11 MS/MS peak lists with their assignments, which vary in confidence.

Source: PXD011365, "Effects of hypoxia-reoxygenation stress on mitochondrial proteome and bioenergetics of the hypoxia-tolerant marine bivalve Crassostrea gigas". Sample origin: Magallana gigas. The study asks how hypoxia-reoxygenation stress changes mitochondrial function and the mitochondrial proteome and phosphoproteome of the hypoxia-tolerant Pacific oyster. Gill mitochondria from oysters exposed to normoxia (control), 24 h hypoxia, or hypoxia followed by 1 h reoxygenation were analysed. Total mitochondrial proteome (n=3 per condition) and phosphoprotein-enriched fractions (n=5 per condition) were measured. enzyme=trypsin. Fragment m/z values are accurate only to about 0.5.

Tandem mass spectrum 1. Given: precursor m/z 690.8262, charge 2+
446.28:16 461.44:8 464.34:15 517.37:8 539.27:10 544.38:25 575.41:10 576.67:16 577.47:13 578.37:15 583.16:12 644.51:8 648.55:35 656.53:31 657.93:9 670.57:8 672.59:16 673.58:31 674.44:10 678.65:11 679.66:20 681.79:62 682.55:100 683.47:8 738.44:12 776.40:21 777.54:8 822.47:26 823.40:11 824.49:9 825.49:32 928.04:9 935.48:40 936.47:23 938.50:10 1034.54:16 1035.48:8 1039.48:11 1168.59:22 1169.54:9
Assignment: NTMVLEDNPYGK, 99%
Elemental formula: C59H93N15O21S
Intensity explained: 30%
Peak assignments:
y4	464.34
y5	578.37
y7	822.47
y8	935.48
y9	1034.54
b4	446.28
precursor-H2O^2+	681.79
y7 iso1	823.40
y8 iso1	936.47
y9 iso1	1035.48

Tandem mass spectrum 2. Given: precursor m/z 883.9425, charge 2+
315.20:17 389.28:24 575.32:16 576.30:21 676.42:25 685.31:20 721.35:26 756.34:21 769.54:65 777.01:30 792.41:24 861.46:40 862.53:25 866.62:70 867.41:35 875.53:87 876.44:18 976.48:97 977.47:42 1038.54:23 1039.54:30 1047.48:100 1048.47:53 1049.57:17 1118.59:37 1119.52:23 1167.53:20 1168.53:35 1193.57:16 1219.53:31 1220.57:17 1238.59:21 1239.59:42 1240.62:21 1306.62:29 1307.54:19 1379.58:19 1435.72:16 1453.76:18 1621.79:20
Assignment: TEGQLAEFTVDKDSVK, 90%
Elemental formula: C76H123N19O29
Intensity explained: 11%
Peak assignments:
y5	576.30
y9	1038.54
y10	1167.53
y11	1238.59
y12^2+	676.42
y3-H2O	315.20
y10-H2O^2+	575.32

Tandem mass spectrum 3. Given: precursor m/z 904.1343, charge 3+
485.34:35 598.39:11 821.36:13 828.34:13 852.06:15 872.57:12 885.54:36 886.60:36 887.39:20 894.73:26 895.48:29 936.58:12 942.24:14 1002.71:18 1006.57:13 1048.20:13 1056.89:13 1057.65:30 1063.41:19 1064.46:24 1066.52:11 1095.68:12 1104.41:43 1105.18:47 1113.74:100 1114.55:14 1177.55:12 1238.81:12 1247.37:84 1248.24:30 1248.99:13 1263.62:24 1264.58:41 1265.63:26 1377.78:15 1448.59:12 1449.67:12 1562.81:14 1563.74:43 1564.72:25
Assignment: GLQVVEHC[+57.0215]C[+57.0215]SITSLQLGETLPGIAK, 90%
Elemental formula: C116H196N32O38S2
Intensity explained: 40%
Peak assignments:
y5	485.34
y6	598.39
y8	828.34
y9	885.54
y17^2+	894.73
b17^2+	942.24
b18^2+	1006.57
b19^2+	1056.89
b20^2+	1113.74
b23^2+	1247.37
b9-NH3	1066.52
b19-H2O^2+	1048.20
a8	895.48

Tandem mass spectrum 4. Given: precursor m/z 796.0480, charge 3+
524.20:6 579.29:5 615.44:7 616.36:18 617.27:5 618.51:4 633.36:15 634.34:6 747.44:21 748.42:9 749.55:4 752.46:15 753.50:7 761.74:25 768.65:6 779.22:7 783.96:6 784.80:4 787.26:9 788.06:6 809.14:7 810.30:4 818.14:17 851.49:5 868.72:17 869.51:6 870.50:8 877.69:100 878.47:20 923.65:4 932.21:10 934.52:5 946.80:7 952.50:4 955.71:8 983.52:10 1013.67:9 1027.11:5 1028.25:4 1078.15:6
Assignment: GANAYGVPDNSLFQTVDLYEGR, 90%
Elemental formula: C105H156N28O36
Intensity explained: 55%
Peak assignments:
y4	524.20
y6	752.46
y7	851.49
y8	952.50
y15^2+	877.69
y17^2+	955.71
b7	633.36
b15^2+	768.65
b16^2+	818.14
b18^2+	932.21
b19^2+	1013.67
b20^2+	1078.15
y8-H2O	934.52
b7-NH3	616.36
b7-NH3 iso1	617.27
b7 iso1	634.34
y6 iso1	753.50

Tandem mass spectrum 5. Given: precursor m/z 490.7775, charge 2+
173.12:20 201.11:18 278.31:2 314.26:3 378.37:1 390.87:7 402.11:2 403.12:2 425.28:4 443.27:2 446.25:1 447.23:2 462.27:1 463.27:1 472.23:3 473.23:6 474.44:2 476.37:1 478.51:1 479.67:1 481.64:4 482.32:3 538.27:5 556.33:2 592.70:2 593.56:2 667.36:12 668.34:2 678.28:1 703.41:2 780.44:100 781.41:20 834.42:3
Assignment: SILELFMK, 99%
Elemental formula: C46H77N9O12S
Intensity explained: 82%
Peak assignments:
y5	667.36
y6	780.44
y6^2+	390.87
b2	201.11
b3	314.26
b4	443.27
b5	556.33
b6	703.41
b7	834.42
a2	173.12
precursor-H2O^2+	481.64
y5 iso1	668.34
y6 iso1	781.41

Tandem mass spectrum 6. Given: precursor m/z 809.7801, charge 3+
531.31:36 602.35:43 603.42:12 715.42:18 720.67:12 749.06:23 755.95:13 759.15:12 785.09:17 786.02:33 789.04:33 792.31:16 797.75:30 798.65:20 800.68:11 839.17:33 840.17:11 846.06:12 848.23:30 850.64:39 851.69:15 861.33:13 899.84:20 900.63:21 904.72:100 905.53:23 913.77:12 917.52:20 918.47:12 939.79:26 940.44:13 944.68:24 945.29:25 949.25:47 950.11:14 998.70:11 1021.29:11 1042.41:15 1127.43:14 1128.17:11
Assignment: QQIGVVSQEPILFATTIAENIR, 60% / something unlisted, 40%
Peak assignments:
y4	531.31
y5	602.35
y6	715.42
y8	917.52
b13^2+	720.67
b14^2+	755.95
b17^2+	913.77
b18^2+	949.25
b21^2+	1127.43
b16-H2O^2+	848.23
b17-H2O^2+	904.72
y5 iso1	603.42
y8 iso1	918.47

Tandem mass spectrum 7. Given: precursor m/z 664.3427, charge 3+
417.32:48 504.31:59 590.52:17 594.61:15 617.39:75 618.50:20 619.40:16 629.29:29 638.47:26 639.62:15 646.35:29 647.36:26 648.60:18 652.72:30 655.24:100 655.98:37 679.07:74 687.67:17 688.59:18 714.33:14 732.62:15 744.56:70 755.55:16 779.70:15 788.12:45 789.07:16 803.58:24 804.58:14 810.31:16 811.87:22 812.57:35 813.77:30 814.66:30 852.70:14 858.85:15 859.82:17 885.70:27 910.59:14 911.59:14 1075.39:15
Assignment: YSNADYLTFLSVLSAAQK, 90%
Elemental formula: C91H139N21O29
Intensity explained: 47%
Peak assignments:
y4	417.32
y5	504.31
y6	617.39
y8	803.58
b6	714.33
b9	1075.39
b11^2+	638.47
b13^2+	744.56
b14^2+	788.12
b16^2+	858.85
b7-NH3	810.31
b11-H2O^2+	629.29
b12-H2O^2+	679.07
y6 iso1	618.50
y8 iso1	804.58

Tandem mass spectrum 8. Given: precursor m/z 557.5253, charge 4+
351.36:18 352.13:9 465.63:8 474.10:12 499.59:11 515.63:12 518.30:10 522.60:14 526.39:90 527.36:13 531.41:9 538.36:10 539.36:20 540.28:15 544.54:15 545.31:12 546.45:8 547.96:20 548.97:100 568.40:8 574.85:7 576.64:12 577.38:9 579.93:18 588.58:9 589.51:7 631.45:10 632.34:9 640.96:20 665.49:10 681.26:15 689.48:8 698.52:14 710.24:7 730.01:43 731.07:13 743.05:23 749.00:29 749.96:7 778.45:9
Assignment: WMHYITDQTPVEKPPEQK, 90%
Elemental formula: C101H151N25O30S
Intensity explained: 23%
Peak assignments:
y9^2+	526.39
y11^2+	640.96
y12^2+	698.52
y13^2+	749.00
y12-H2O^2+	689.48

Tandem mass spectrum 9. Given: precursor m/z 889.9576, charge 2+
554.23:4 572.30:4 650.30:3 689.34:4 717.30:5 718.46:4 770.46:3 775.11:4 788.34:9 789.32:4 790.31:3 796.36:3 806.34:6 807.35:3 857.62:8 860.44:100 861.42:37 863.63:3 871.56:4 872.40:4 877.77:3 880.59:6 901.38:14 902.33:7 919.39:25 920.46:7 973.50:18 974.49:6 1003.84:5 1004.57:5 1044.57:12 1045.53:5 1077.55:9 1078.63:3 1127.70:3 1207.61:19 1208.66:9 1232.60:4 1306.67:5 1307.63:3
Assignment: TEGGQVYAIPLGGM[+15.9949]LTR, 90%
Elemental formula: C77H127N21O25S
Intensity explained: 77%
Peak assignments:
y6	650.30
y8	860.44
y9	973.50
y10	1044.57
y11	1207.61
y12	1306.67
b6	572.30
b8	806.34
b9	919.39
b6-H2O	554.23
b7-H2O	717.30
b8-H2O	788.34
b9-H2O	901.38
b8 iso1	807.35
y8 iso1	861.42
b9 iso1	920.46
y9 iso1	974.49
y10 iso1	1045.53
y11 iso1	1208.66
y12 iso1	1307.63

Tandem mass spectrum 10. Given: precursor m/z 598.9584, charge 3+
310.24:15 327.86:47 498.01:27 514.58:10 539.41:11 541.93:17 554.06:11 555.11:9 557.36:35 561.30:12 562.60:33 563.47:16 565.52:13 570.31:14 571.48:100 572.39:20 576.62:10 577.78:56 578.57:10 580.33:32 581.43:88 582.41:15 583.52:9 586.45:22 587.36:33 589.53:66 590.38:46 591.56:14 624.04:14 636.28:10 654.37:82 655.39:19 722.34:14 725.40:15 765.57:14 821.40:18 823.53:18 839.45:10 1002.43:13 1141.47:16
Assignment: IIHQC[+57.0215]LNDM[+15.9949]PPGEVR, 90%
Elemental formula: C75H123N23O24S2
Intensity explained: 35%
Peak assignments:
y5	557.36
y6	654.37
y6^2+	327.86
y14^3+	561.30
b6	765.57
b8^2+	498.01
b9	1141.47
b9^2+	571.48
y6-H2O	636.28
y6 iso1	655.39

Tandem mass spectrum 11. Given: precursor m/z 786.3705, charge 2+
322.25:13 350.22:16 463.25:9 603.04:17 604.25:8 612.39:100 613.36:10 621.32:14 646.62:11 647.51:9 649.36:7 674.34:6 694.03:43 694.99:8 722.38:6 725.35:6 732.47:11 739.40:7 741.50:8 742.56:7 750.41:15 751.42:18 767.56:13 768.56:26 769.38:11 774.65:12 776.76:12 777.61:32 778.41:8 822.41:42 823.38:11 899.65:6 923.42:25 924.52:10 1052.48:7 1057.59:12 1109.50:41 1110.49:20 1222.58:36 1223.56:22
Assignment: WYIGETPSSMSVSK, 90%
Elemental formula: C70H106N16O23S
Intensity explained: 52%
Peak assignments:
y7	725.35
y8	822.41
y9	923.42
y10	1052.48
y11	1109.50
y12	1222.58
b2	350.22
b3	463.25
b5	649.36
b6	750.41
y12-H2O^2+	603.04
b6-H2O	732.47
a2	322.25
a6	722.38
a5 or y6-NH3	621.32
precursor-H2O^2+	777.61
y8 iso1	823.38
y9 iso1	924.52
y11 iso1	1110.49
y12 iso1	1223.56